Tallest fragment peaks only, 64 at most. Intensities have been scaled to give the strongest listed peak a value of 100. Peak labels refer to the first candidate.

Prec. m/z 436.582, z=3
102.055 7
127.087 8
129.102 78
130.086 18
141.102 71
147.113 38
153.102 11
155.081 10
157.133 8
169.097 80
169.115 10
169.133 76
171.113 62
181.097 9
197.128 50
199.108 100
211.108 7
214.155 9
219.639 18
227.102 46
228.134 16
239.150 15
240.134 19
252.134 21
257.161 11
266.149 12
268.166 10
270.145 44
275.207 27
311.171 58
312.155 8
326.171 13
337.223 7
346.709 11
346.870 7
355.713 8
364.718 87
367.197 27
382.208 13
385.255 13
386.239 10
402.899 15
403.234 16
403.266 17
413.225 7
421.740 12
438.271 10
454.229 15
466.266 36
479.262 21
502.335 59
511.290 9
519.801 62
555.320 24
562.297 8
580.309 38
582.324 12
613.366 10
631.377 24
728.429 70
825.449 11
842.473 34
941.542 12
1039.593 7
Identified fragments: Imm-E = 102.055; y1-H2O = 129.102; y1-NH3 = 130.086; int(PA-CO) = 141.102; y1 = 147.113; int(PA) = 169.097; int(PV-CO) = 169.133; a2 = 171.113; b2-H2O = 181.097; int(PV) = 197.128; b2 = 199.108; int(PE) = 227.102; int(VQ) = 228.134; b3-H2O = 252.134; int(QK) = 257.161; int(PAP) = 266.149; int(APV) = 268.166; b3 = 270.145; y2 = 275.207; int(PVN) = 311.171; int(PEV) = 326.171; y9^3 = 346.870; y6-H2O^2 = 355.713; y6^2 = 364.718; b4 = 367.197; int(APVN) = 382.208; y3-H2O = 385.255; y3-NH3 = 386.239; y11^3 = 402.899; y11^3 isotope = 403.234; y3 = 403.266; y7-NH3^2 = 413.225; y7^2 = 421.740; a5 = 438.271; int(PEVQ) = 454.229; b5 = 466.266; int(PAPVN) = 479.262; y4 = 502.335; y9-NH3^2 = 511.290; y9^2 = 519.801; y10^2 = 555.320; b6-H2O = 562.297; b6 = 580.309; int(PEVQK) = 582.324; y5-H2O = 613.366; y5 = 631.377; y6 = 728.429; y7-NH3 = 825.449; y7 = 842.473; y8 = 941.542
Putative peptide: TPAPVNPEVQKK, probability 95%
Mods: none; Chemical formula: C58H98N16O18; Share of listed intensity explained: 91%; From protein: Conserved carboxylase region (Cthe_0701, A3DDA7); Residues: 379-390; Species: Acetivibrio thermocellus; Order taken from the database: none

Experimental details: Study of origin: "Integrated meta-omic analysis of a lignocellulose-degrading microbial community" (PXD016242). Recorded for this sample: organism: SEM1b microbial consortium (Ruminiclostridium thermocellum, Coprothermobacter proteolyticus, Methanothermobacter thermautotrophicus and others); material: cells from culture; medium: spruce cellulose medium; time: 23 h. enzyme=trypsin. The mass spectrometer used was Q Exactive, with HCD as the fragmentation method.